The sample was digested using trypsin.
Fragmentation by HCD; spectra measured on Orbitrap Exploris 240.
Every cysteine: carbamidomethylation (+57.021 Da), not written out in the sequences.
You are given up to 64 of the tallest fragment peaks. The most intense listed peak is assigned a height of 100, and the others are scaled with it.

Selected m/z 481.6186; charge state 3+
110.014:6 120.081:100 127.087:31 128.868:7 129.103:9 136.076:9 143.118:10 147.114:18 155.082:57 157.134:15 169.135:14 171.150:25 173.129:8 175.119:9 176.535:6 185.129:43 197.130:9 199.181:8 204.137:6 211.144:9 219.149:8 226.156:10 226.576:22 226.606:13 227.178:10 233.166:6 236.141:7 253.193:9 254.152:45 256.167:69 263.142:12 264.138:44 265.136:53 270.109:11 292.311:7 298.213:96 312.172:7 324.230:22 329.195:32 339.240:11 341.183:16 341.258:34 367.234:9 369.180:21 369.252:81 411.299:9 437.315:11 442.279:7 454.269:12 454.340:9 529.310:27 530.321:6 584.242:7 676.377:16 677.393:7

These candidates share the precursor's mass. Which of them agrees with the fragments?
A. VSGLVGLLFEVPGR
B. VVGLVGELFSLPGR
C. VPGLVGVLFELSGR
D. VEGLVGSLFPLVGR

B, peptide VVGLVGELFSLPGR.

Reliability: 0.99
Peak labels: 120.081 imm F, 171.150 a2, 175.119 y1, 256.167 b3, 312.172 y3-NH3, 329.195 y3, 341.258 a4, 369.252 b4, 442.279 y4, 529.310 y5, 676.377 y6